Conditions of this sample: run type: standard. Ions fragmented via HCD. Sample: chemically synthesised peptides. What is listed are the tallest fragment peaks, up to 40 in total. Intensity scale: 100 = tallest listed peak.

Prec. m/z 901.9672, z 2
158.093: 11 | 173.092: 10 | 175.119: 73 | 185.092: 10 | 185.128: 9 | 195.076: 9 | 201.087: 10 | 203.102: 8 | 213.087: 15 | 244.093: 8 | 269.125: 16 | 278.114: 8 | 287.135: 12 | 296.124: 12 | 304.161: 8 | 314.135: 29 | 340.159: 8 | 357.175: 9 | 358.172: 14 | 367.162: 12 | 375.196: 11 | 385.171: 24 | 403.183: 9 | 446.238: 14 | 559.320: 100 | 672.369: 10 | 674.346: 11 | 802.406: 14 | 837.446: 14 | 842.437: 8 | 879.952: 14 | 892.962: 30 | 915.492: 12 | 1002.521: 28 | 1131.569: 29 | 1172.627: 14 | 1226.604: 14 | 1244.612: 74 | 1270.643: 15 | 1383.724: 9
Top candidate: ETTALRESLQDLAAER [confident, 99%]
Calculated monoisotopic mass: 1801.9170 Da | Precursor mass error: +1.6 ppm | Intensity explained: 85% | Bond coverage: 12 of 15 | Observed mass: 1801.920 Da
Annotation:
175.119: y(1) +R
304.161: y(2) +E
375.196: y(3) +A
446.238: y(4) +A
559.320: y(5) +L
674.346: y(6) +D
802.406: y(7) +Q
915.492: y(8) +L
1002.521: y(9) +S
1131.569: y(10) +E
837.446: y(15)++
403.183: b(4)
672.369: b(6) +LR
1244.612: b(11)
158.093: y(1)-NH3
287.135: y(2)-NH3
358.172: y(3)-NH3
1270.643: y(11)-NH3
1383.724: y(12)-NH3
213.087: b(2)-H2O
314.135: b(3)-H2O
385.171: b(4)-H2O
1226.604: b(11)-H2O
203.102: a(2)
892.962: p-H2O++
173.092: int(TA)
185.128: int(AL)
201.087: int(AE)
244.093: int(QD)
357.175: int(LQD)